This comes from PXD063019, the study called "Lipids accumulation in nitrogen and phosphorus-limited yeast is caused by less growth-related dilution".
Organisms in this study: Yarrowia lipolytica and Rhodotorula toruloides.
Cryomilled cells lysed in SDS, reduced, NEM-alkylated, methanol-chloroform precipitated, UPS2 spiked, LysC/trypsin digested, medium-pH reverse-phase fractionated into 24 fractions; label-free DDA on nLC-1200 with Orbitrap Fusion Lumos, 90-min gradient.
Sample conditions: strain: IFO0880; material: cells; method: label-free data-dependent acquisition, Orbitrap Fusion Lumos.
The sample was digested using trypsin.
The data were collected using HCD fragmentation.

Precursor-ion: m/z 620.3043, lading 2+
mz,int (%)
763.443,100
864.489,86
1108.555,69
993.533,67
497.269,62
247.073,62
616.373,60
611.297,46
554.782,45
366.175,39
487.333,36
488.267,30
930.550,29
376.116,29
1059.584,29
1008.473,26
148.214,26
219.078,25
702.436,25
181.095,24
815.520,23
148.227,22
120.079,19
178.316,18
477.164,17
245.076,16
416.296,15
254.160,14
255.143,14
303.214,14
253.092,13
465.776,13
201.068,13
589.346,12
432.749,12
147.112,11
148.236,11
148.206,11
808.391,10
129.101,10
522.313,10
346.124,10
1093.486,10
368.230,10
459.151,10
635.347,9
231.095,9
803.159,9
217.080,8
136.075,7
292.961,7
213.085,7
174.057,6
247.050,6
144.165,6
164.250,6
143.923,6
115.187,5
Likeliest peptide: MDETFEALRK (almost certain, 99%)
PTMs: none | Elemental formula: C53H86N14O18S | Calculated mass: 1238.5965 Da | Precursor mass error: -2.0 ppm | Intensity explained: 66% | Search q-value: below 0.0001
Ion assignments: 763.443 (y6), 864.489 (y7), 1108.555 (y9), 993.533 (y8), 497.269 (y8^2), 247.073 (b2), 616.373 (y5), 611.297 (precursor-H2O^2), 554.782 (y9^2), 487.333 (y4), 488.267 (y8-H2O^2), 376.116 (b3), 219.078 (a2), 120.079 (immonium F), 477.164 (b4), 245.076 (internal DE), 416.296 (y3), 303.214 (y2), 432.749 (y7^2), 147.112 (y1), 129.101 (y1-H2O), 346.124 (internal DET), 1093.486 (b9), 459.151 (b4-H2O), 231.095 (internal ET), 217.080 (internal DE-CO), 213.085 (internal ET-H2O)